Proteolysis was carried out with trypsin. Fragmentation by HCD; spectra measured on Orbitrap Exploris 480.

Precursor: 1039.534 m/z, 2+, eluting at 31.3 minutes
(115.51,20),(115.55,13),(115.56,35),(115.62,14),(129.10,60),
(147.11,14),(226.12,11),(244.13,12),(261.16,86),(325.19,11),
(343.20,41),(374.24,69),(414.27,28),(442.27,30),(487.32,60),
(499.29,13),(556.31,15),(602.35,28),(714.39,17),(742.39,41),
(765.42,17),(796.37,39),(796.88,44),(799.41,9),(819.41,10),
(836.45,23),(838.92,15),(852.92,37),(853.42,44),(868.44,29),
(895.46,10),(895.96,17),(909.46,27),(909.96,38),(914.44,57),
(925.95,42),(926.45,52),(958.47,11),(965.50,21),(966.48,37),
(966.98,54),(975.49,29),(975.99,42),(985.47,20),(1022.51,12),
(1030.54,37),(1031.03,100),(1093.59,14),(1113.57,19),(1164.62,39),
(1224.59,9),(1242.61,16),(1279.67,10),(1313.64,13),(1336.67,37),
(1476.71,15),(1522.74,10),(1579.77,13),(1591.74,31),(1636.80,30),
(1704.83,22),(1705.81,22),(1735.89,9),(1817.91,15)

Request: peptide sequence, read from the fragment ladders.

With a charge of 2+, the precursor at m/z 1039.534 amounts to 2077.053 Da as a neutral molecule.

The y ions, taken from the C-terminus, build up from water plus a proton (19.018):
y1 147.11: +128.09 = K
y2 261.16: +114.05 = N
y3 374.24: +113.08 = L/I
y4 487.32: +113.08 = L/I
y5 602.35: +115.03 = D
y6 765.42: +163.07 = Y
y7 836.45: +71.03 = A
y8 965.50: +129.05 = E
y9 1093.59: +128.09 = K
y10 1164.62: +71.03 = A
y12 1336.67: +172.05 = tentatively D + G, order unknown
y13 1522.74: +186.07 = W
y14 1579.77: +57.03 = G
y15 1636.80: +57.03 = G
Intact peptide (MH+) less the final y ion: 441.26 = an unassigned stretch

Beginning at a proton (1.007), read the b ions from the N-terminus:
b 343.20: +342.19 = tentatively R + W, order unknown
b 442.27: +99.07 = V
b 499.29: +57.02 = G
b 556.31: +57.02 = G
b 742.39: +186.08 = W
b 799.41: +57.02 = G
b 914.44: +115.03 = D
b 985.47: +71.03 = A
b 1113.57: +128.10 = K
b 1242.61: +129.04 = E
b 1313.64: +71.03 = A
b 1476.71: +163.07 = Y
b 1591.74: +115.03 = D
b 1704.83: +113.09 = L/I
b 1817.91: +113.08 = L/I
From: last b ion; to: whole peptide (MH+ - H2O); difference: 242.14 = tentatively E + L/I, or K + N, order unknown

Partial sequence: [342.19]VGGWGDAKEAYDLLNK. L is written for L/I.

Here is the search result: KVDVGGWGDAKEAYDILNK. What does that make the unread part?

KVD weighs 342.190, for the gap of 342.19.
Total: 2077.048 Da calculated, 2077.053 Da from the precursor.

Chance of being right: 99%
Assigned peaks: [(1031.03, "p-NH3^2+"), (261.16, "y2"), (374.24, "y3"), (487.32, "y4"), (129.10, "y1-H2O"), (914.44, "b9"), (966.98, "y18-NH3^2+"), (926.45, "y17^2+ isotope"), (853.42, "b16^2+ isotope"), (796.88, "b15^2+ isotope"), (925.95, "y17^2+"), (975.99, "y18^2+ isotope"), (343.20, "b3"), (742.39, "b7"), (1164.62, "y10"), (796.37, "b15^2+"), (909.96, "b17^2+ isotope"), (966.48, "b18^2+"), (1030.54, "p-H2O^2+"), (1336.67, "y12"), (852.92, "b16^2+"), (1591.74, "b15"), (1636.80, "y15"), (442.27, "b4"), (975.49, "y18^2+"), (868.44, "y16^2+"), (414.27, "a4"), (602.35, "y5"), (909.46, "b17^2+"), (836.45, "y7"), (1704.83, "b16"), (965.50, "y8"), (985.47, "b10"), (1113.57, "b11"), (765.42, "y6"), (714.39, "a7"), (1242.61, "b12"), (1817.91, "b17"), (1476.71, "b14"), (556.31, "b6"), (147.11, "y1"), (1093.59, "y9"), (499.29, "b5"), (1313.64, "b13"), (1579.77, "y14"), (244.13, "y2-NH3"), (325.19, "b3-H2O"), (1279.67, "y11"), (1522.74, "y13"), (799.41, "b8"), (1224.59, "b12-H2O")]